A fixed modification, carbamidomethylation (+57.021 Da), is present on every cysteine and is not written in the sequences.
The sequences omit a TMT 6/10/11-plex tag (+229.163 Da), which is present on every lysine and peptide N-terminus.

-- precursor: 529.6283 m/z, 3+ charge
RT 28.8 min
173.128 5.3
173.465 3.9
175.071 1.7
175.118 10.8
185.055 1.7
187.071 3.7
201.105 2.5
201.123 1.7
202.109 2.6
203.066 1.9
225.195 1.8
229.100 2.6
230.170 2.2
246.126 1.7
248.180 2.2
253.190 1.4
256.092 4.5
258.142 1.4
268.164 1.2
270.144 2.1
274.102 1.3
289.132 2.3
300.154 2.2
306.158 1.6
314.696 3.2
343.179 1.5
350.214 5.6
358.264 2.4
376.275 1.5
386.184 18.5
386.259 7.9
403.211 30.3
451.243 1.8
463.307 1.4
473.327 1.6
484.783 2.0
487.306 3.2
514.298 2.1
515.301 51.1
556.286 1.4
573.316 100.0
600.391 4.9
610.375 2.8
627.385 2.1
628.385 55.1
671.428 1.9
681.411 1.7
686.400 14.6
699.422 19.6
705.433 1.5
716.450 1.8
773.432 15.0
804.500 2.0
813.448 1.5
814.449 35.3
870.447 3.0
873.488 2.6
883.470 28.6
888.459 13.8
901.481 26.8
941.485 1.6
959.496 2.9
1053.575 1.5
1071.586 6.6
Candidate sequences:
#1 GVELADSLGLPMR: 99%
PTMs: only the fixed ones
Elemental formula: C66[13C]4H120N17[15N]O21S
Calculated mass: 1585.8701 Da
Backbone bonds with an ion: 11 of 12
Precursor neutral mass: 1585.863 Da
Ion assignments:
173.128 5.3 = internal-SL-CO
173.465 3.9 = unassigned
175.071 1.7 = internal-DS-CO
175.118 10.8 = y1+
185.055 1.7 = internal-DS-H2O
187.071 3.7 = internal-AD
201.105 2.5 = internal-PM-CO
201.123 1.7 = internal-SL
202.109 2.6 = y3++
203.066 1.9 = internal-DS
225.195 1.8 = unassigned
229.100 2.6 = internal-PM
230.170 2.2 = tag ion
246.126 1.7 = unassigned
248.180 2.2 = unassigned
253.190 1.4 = unassigned
256.092 4.5 = internal-ADS-H2O
258.142 1.4 = internal-SLG
268.164 1.2 = internal-GLP
270.144 2.1 = unassigned
274.102 1.3 = internal-ADS
289.132 2.3 = y2-NH3+
300.154 2.2 = internal-LAD
306.158 1.6 = y2+
314.696 3.2 = unassigned
343.179 1.5 = unassigned
350.214 5.6 = unassigned
358.264 2.4 = a2+
376.275 1.5 = unassigned
386.184 18.5 = y3-NH3+
386.259 7.9 = b2+
403.211 30.3 = y3+
451.243 1.8 = unassigned
463.307 1.4 = unassigned
473.327 1.6 = unassigned
484.783 2.0 = unassigned
487.306 3.2 = a3+
514.298 2.1 = unassigned
515.301 51.1 = b3+
556.286 1.4 = y5-NH3+
573.316 100.0 = y5+
600.391 4.9 = a4+
610.375 2.8 = b4-H2O+
627.385 2.1 = unassigned
628.385 55.1 = b4+
671.428 1.9 = a5+
681.411 1.7 = b5-H2O+
686.400 14.6 = y6+
699.422 19.6 = b5+
705.433 1.5 = unassigned
716.450 1.8 = unassigned
773.432 15.0 = y7+
804.500 2.0 = unassigned
813.448 1.5 = unassigned
814.449 35.3 = b6+
870.447 3.0 = y8-H2O+
873.488 2.6 = a7+
883.470 28.6 = b7-H2O+
888.459 13.8 = y8+
901.481 26.8 = b7+
941.485 1.6 = y9-H2O+
959.496 2.9 = y9+
1053.575 1.5 = b9-H2O+
1071.586 6.6 = b9+

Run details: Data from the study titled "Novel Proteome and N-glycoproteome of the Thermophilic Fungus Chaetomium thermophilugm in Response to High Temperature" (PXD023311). Sample from Thermochaetoides thermophila. Experimental condition: strain: CGMCC 3.17990; material: mycelium; medium: CCM medium; time: 3 days growth; temperature: 30, 50 and 55 °C mixed in one TMT set; fraction: 8. enzyme=trypsin. Instrument: Q Exactive Plus (fragmentation by HCD).